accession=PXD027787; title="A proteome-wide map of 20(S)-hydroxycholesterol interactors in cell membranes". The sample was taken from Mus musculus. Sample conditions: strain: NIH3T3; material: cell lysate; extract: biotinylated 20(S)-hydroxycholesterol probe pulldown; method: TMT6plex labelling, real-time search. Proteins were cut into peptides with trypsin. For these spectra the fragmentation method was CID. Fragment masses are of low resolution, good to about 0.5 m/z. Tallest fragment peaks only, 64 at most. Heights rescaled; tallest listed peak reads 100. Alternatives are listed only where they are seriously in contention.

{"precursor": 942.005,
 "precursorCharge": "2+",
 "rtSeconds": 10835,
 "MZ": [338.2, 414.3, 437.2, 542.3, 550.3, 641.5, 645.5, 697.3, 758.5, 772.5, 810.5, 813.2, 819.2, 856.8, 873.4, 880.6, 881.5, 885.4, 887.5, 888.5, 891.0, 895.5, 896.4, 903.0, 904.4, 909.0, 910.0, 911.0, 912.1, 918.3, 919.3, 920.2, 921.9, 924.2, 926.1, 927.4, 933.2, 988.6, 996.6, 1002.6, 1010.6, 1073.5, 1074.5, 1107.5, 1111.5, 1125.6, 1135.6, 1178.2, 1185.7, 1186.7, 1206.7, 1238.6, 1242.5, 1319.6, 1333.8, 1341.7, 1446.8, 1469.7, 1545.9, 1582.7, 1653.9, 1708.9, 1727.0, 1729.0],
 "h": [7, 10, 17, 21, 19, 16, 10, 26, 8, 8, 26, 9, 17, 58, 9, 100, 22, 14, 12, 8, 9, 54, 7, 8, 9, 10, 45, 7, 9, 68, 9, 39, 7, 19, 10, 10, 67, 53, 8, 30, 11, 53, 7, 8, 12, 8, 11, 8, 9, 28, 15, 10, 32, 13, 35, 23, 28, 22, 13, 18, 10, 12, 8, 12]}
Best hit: [TMT6plex]-ALQVMTDFAIQFNR
Match probability: 0.99
Modified residues: a TMT 6/10/11-plex tag on the N-terminus; Bonds covered: 11 of 13; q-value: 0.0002; Protein match: AP-1 complex subunit beta-1 (Ap1b1, O35643); Neutral mass: 1881.995 Da; Order not shown by the fragments: Q11-N13
Interpreted peaks: b2 = 414.3, b3 = 542.3, b4 = 641.5, b5 = 772.5, b6 = 873.4, y7 = 895.5, y7 13C = 896.4, parent-H2O^2 = 933.2, b7 = 988.6, y8 = 1010.6, y9 = 1111.5, b8 = 1135.6, b9 = 1206.7, y10 = 1242.5, b10 = 1319.6, y11 = 1341.7, y12 = 1469.7, y13 = 1582.7, b13 = 1708.9